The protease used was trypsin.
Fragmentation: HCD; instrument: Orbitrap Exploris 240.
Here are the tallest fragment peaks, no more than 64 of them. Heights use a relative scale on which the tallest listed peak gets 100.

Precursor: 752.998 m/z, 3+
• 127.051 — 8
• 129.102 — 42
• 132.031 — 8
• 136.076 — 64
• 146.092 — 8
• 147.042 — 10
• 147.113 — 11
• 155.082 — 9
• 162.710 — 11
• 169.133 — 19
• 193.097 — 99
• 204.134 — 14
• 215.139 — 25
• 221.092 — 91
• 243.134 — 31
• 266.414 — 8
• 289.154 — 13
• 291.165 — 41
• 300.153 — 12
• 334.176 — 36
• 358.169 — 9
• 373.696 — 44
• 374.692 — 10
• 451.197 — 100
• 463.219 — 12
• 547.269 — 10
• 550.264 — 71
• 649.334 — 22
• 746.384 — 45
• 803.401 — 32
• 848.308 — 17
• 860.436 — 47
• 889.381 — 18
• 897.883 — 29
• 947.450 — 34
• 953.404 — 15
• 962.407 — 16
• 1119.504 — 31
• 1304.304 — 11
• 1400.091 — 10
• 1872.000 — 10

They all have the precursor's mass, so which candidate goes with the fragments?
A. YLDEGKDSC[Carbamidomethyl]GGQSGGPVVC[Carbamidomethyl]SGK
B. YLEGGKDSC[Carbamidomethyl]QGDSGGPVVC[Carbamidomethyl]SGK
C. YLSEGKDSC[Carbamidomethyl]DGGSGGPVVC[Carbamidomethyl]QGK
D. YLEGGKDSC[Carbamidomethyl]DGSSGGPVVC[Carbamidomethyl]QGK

B, peptide YLEGGKDSC[Carbamidomethyl]QGDSGGPVVC[Carbamidomethyl]SGK. b and y ion matches: 11 for A, 14 for B, 2 for C and 4 for D.

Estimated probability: 0.90
Other contenders: YLGEGKDSC[Carbamidomethyl]QGDSGGPVVC[Carbamidomethyl]SGK, 0.05
Assigned peaks for the leading candidate: y1 +K 147.113, y2 +G 204.134, y3 +S 291.165, y4 +C[Carbamidomethyl] 451.197, y5 +V 550.264, y6 +V 649.334, y7 +P 746.384, y7++ 373.696, y8 +G 803.401, y9 +G 860.436, y10 +S 947.450, y12 +GD 1119.504, y18++ 897.883, b4 463.219, y1-H2O 129.102, y18-NH3++ 889.381, GP internal 155.082, LE-CO internal 215.139, LE internal 243.134, LEG internal 300.153, GGKD internal 358.169, immonium Y 136.076